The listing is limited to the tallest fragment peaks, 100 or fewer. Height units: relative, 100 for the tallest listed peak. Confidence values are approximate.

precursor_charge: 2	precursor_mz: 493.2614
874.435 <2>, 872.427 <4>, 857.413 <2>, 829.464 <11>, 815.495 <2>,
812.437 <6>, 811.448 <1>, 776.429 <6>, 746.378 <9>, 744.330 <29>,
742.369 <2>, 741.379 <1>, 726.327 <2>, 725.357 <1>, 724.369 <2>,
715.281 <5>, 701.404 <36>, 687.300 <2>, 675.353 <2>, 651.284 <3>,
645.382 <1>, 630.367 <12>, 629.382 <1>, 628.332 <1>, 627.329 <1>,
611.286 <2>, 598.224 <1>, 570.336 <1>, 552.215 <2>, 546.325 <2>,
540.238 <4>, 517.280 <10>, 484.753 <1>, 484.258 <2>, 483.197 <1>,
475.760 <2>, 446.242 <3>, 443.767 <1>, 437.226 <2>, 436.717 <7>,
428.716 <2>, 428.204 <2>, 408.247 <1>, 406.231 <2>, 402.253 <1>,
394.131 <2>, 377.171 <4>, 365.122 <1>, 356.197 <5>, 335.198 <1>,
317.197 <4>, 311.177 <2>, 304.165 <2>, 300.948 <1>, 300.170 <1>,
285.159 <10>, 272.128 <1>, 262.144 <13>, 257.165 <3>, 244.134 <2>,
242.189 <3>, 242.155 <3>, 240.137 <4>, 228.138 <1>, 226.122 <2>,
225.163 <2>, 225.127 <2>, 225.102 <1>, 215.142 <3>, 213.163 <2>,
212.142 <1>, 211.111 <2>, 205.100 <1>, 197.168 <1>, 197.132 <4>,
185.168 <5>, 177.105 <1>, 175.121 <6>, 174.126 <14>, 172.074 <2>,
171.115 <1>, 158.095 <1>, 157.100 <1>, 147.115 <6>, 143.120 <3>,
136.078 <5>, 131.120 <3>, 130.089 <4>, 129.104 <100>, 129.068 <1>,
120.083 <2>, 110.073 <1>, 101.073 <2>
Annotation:
- y1, 147.115
- y2, 262.144
- y3, 377.171
- y4, 540.238
- y6, 744.330
- y7, 872.427
- y7^2, 436.717
- b2, 242.189
- b6, 724.369
- y1-H2O, 129.104
- y1-NH3, 130.089
- y2-H2O, 244.134
- y6-H2O, 726.327
- y7-NH3^2, 428.204
- b2-NH3, 225.163
- precursor-H2O^2, 484.258
- immonium F, 120.083
- immonium Y, 136.078
ID: LKGFYDDK (confidence 0.99)
Elemental formula: C46H68N10O14 | Precursor mass error: +16.8 ppm | Bonds covered: 6 of 7 | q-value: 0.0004 | Stretches of unproven order: G3-F4

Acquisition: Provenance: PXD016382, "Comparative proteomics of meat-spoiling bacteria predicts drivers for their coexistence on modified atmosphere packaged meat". Sample details: material: bacterial cells; medium: meat simulation medium; time: exponential growth phase. The protein sample was treated with trypsin for digestion. Which instrument and fragmentation? Q Exactive HF-X and HCD.